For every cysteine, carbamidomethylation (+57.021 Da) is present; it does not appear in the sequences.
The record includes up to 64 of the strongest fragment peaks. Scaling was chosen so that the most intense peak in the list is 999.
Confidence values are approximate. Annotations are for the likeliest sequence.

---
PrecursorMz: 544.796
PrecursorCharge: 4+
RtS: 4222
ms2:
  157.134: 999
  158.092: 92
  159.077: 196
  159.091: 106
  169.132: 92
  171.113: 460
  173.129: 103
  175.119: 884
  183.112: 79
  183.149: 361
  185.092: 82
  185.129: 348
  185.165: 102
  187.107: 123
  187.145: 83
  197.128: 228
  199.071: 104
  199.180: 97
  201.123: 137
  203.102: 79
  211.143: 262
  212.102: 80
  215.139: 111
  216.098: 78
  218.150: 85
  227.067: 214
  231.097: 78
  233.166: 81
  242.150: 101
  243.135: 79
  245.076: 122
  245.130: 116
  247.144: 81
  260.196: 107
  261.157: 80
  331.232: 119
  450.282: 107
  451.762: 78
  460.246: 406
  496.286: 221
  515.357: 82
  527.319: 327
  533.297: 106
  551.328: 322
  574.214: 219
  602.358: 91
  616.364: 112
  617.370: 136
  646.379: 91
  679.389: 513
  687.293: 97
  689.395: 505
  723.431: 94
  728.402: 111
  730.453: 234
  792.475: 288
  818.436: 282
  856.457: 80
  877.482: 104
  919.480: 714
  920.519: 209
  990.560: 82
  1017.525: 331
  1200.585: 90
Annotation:
y1	175.119
y3	450.282
y4	551.328
y5	679.389
y6	792.475
y11^3	460.246
b2	185.129
b5	527.319
y1-17	158.092
y7-18^2	451.762
a2	157.134
Interpretation: AIQTIRDELSEQLQTFKR (prob. 0.99)
Modifications: none
Intensity explained: 35%
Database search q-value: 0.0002
Protein: UvrABC system protein B (uvrB, Q1D922)
Measured neutral mass: 2175.155 Da
Stretches of unproven order: A1-I2, Q3-I5, R6-D7, E8-Q12, F16-K17

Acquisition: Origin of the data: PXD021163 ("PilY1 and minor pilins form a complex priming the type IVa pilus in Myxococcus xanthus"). The sample was taken from Myxococcus xanthus DK 1622. Sample details: strain: DK1622 derivative. Peptides were generated by digestion with trypsin. Spectra from Q Exactive.